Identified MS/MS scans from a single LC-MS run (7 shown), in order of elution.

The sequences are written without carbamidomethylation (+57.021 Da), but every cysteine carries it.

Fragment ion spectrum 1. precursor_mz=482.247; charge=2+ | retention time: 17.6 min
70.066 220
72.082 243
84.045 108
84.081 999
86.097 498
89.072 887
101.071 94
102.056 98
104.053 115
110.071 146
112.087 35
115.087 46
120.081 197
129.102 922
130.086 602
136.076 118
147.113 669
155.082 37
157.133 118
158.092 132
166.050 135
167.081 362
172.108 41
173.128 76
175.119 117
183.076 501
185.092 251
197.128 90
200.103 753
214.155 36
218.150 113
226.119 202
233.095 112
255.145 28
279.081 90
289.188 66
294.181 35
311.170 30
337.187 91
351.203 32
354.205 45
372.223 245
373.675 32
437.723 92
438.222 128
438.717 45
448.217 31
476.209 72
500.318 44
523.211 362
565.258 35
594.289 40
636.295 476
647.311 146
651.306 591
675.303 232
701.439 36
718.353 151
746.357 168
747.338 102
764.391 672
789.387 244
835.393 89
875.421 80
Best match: KEKCEAAK (0.90)
Protein match: Vigilin (HDLBP, Q00341)
Interpreted peaks:
84.045  E-H2O immonium
84.081  K-NH3 immonium
102.056  E immonium
129.102  y1-H2O
130.086  y1-NH3
147.113  y1
218.150  y2
289.188  y3
373.675  b6^2
675.303  b5
718.353  a6
746.357  b6
835.393  y7

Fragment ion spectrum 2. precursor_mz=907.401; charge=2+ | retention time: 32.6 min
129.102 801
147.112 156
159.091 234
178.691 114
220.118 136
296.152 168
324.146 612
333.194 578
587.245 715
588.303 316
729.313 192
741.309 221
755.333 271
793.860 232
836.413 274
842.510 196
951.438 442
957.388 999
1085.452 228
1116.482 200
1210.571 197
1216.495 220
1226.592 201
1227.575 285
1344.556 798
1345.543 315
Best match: [Acetyl]-ADSRDPASDQMQHWK (0.99)
Protein match: Catalase (CAT, P04040)
Interpreted peaks:
129.102  y1-H2O
147.112  y1
159.091  W immonium
296.152  int(HW-CO)
324.146  int(HW)
333.194  y2
587.245  b5
741.309  b13^2
755.333  b7
957.388  b9
1085.452  b10
1216.495  b11
1344.556  b12

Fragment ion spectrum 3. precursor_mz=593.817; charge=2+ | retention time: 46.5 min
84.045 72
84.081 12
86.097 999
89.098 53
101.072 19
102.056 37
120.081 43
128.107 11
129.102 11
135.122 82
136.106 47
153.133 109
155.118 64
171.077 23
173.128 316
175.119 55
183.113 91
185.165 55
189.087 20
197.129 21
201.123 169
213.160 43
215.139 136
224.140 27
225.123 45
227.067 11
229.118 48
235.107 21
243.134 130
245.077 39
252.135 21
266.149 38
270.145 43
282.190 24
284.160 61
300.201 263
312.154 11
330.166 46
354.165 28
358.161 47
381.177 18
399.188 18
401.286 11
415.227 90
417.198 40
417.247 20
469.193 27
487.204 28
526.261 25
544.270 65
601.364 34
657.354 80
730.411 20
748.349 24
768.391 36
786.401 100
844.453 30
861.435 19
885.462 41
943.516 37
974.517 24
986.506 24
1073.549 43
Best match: TVSEMHTILR (0.90)
Protein match: Phosphatidylinositol 3-kinase C2 domain-containing subunit gamma (PIK3C2G, O75747)
Interpreted peaks:
84.045  E-H2O immonium
86.097  L/I immonium
102.056  E immonium
173.128  a2
175.119  y1
183.113  b2-H2O
197.129  int(TI-H2O)
201.123  b2
215.139  int(TI)
270.145  b3-H2O
399.188  b4-H2O
401.286  y3
417.198  b4
986.506  y8

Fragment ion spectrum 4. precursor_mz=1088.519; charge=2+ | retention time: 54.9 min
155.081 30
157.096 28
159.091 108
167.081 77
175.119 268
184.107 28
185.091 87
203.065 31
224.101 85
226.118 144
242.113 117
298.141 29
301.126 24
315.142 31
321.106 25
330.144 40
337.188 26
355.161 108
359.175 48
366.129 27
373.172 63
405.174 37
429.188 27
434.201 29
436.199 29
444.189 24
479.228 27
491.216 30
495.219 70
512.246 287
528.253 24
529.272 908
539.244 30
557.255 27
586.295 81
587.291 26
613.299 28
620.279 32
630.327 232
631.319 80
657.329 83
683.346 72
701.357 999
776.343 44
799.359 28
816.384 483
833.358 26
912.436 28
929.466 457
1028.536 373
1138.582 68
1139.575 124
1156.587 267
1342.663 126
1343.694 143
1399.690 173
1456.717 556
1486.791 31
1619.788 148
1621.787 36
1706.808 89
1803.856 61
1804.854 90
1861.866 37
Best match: SDLGPSYGGWQVLDATPQER (0.99)
Protein match: Protein-glutamine gamma-glutamyltransferase E (TGM3, Q08188)
Interpreted peaks:
155.081  int(GP)
157.096  int(PS-CO)
159.091  W immonium
167.081  int(PS-H2O)
175.119  y1
185.091  int(PS)
203.065  b2
224.101  int(GPS-H2O)
226.118  int(PQ)
242.113  int(GPS)
298.141  b3-H2O
355.161  b4-H2O
373.172  b4
405.174  int(GPSY)
429.188  int(GGWQ)
512.246  y4-NH3
529.272  y4
539.244  b6-H2O
557.255  b6
613.299  y5-NH3
683.346  y6-H2O
701.357  y6
799.359  y7-NH3
816.384  y7
912.436  y8-NH3
929.466  y8
1028.536  y9
1138.582  y10-H2O
1139.575  y10-NH3
1156.587  y10
1342.663  y11
1399.690  y12
1456.717  y13
1619.788  y14
1706.808  y15
1803.856  y16
1804.854  y16 isotope

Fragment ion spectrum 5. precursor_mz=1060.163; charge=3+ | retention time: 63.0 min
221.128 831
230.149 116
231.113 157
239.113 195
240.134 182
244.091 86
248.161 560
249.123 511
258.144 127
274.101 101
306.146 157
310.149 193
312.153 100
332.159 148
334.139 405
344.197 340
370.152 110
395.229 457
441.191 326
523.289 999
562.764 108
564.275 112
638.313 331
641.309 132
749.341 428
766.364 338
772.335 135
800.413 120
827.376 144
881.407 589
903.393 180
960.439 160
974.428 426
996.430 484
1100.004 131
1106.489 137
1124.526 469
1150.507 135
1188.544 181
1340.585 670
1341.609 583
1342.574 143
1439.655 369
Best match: LTFGESLMTHAMTFTAVSEKDDQDGAFTK (0.90)
Protein match: Bleomycin hydrolase (BLMH, Q13867)
Interpreted peaks:
221.128  int(TF-CO)
230.149  y2-H2O
231.113  int(TF-H2O)
239.113  int(TH)
240.134  int(EK-H2O)
244.091  int(DQ)
248.161  y2
249.123  int(TF)
258.144  int(EK)
274.101  int(GES)
306.146  int(TFG)
310.149  int(THA)
334.139  int(FGE)
344.197  b3-H2O
370.152  int(MTH)
395.229  y3
441.191  int(MTHA)
523.289  y5
562.764  y10^2
638.313  y6
749.341  y7-NH3
766.364  y7
881.407  y8
996.430  y9
1100.004  y20^2
1106.489  y10-H2O
1124.526  y10
1150.507  y21^2
1340.585  y12
1439.655  y13

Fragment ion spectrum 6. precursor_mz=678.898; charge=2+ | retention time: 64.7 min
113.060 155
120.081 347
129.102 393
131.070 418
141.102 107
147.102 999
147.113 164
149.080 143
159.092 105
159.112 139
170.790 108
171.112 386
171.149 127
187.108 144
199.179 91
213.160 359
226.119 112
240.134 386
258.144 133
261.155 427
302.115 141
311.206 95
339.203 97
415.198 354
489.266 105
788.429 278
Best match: LGSVLVLWDINK (0.99)
Protein match: Epidermal retinol dehydrogenase 2 (SDR16C5, Q8N3Y7)
Interpreted peaks:
129.102  y1-H2O
147.113  y1
159.092  W immonium
171.112  b2
240.134  b3-H2O
258.144  b3
261.155  y2
339.203  b4-H2O
415.198  int(LWD)
489.266  y4
788.429  y6

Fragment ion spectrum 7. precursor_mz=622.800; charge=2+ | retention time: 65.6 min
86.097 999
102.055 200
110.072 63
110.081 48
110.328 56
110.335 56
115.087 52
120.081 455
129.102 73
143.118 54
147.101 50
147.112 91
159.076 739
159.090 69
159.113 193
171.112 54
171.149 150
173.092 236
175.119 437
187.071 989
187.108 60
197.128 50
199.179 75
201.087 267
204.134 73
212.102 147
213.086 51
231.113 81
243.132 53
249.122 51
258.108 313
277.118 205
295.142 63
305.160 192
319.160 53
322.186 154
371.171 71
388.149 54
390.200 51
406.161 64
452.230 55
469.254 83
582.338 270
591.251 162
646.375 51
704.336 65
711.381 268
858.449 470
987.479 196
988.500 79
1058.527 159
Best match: DAAEFELFFR (0.99)
Protein match: Nicotinate phosphoribosyltransferase (NAPRT, Q6XQN6)
Interpreted peaks:
86.097  L/I immonium
102.055  E immonium
120.081  F immonium
159.076  a2
173.092  int(AE-CO)
175.119  y1
187.071  b2
201.087  int(AE)
243.132  int(EL)
249.122  int(EF-CO)
258.108  b3
277.118  int(EF)
295.142  int(FF)
305.160  y2-NH3
322.186  y2
388.149  int(EFE-H2O)
390.200  int(FEL)
406.161  int(EFE)
452.230  y3-NH3
469.254  y3
582.338  y4
711.381  y5
858.449  y6
1058.527  y8

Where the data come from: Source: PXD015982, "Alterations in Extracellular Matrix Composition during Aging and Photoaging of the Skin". Species: Homo sapiens. Recorded for this sample: material: skin, inner arm (sun-protected); extract: cellular fraction (NaCl/CHAPS). Enzyme: trypsin. MS/MS acquired on LTQ Orbitrap Velos.